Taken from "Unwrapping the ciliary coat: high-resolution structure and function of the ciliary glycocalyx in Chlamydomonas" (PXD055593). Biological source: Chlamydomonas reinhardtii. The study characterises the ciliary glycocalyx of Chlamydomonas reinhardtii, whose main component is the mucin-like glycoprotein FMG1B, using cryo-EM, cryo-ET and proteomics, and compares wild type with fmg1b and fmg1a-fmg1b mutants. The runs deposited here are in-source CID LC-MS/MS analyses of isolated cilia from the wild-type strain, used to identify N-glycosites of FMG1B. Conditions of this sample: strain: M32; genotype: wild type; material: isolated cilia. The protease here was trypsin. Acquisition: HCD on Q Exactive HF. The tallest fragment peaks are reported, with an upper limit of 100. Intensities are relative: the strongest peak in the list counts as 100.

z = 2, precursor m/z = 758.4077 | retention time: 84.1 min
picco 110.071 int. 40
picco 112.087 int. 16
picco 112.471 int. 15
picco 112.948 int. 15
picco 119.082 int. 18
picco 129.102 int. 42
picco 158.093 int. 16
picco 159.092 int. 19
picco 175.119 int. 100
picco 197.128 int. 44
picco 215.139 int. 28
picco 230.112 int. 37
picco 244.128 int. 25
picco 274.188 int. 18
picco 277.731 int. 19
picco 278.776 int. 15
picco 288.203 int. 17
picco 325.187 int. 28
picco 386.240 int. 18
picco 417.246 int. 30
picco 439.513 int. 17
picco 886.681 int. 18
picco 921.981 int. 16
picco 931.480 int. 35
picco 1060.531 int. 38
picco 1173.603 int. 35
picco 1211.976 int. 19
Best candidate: ITQLEGDVKDLER [99%]
Monoisotopic mass: 1514.7940 Da; Intensity explained: 59%; Bonds covered: 6 of 12; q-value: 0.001; Measured neutral mass: 1514.801 Da; Order not fixed by the main ion series: I1-T2, G6-D10, L11-E12
Labelled peaks: 175.119 [y(1)], 197.128 [b(2)-H2O], 1060.531 [y(9)], 230.112 [internal-TQ], 931.480 [y(8)], 1173.603 [y(10)], 417.246 [y(3)], 325.187 [b(3)-H2O], 215.139 [b(2)], 244.128 [internal-KD], 158.093 [y(1)-NH3], 112.087 [Imm-R-NH3]